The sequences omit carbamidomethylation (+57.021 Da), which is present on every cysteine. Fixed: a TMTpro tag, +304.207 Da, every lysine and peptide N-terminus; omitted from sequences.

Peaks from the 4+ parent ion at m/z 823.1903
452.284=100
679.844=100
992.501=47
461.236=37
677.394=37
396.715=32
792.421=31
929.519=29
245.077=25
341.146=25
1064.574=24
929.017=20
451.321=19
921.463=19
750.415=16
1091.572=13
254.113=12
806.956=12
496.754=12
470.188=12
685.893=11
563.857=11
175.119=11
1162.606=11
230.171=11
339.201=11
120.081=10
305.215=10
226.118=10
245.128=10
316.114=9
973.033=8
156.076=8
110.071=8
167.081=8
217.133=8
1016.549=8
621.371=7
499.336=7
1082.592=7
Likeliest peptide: FPQDEAVAPSSPFLEEDEGGKK
Certainty: near certain
Elemental formula: C129[13C]21H232N28[15N]6O47
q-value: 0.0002
Protein match: RAB6A-GEF complex partner protein 2 (RGP1, Q92546)
Residues: 169-190
Organism: Homo sapiens
Precursor neutral mass: 3288.732 Da
Order not fixed by the main ion series: P2-Q3, P9-S11, P12-F13, G19-K21
Fragment ions: 452.28: b1, 992.50: b6, 677.39: b3, 792.42: b4, 929.52: y11²⁺ M+1, 245.08: int DE, 341.15: int PQD, 1064.57: y14²⁺, 929.02: y11²⁺, 451.32: y1, 921.46: b5, 750.42: y8²⁺, 1091.57: b7, 806.96: y9²⁺, 470.19: int PQDE, 685.89: y7²⁺, 563.86: y5²⁺, 1162.61: b8, 339.20: int AVAP, 120.08: imm F, 305.22: cleaved tag, 226.12: int PQ, 245.13: int PF, 316.11: int DEA, 217.13: int PF-CO, 621.37: y6²⁺, 499.34: y4²⁺

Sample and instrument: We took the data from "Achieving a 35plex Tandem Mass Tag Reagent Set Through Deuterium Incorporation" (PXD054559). The sample was obtained from Homo sapiens. Sample conditions: material: cells. The proteins were cleaved with trypsin. Fragmentation by HCD.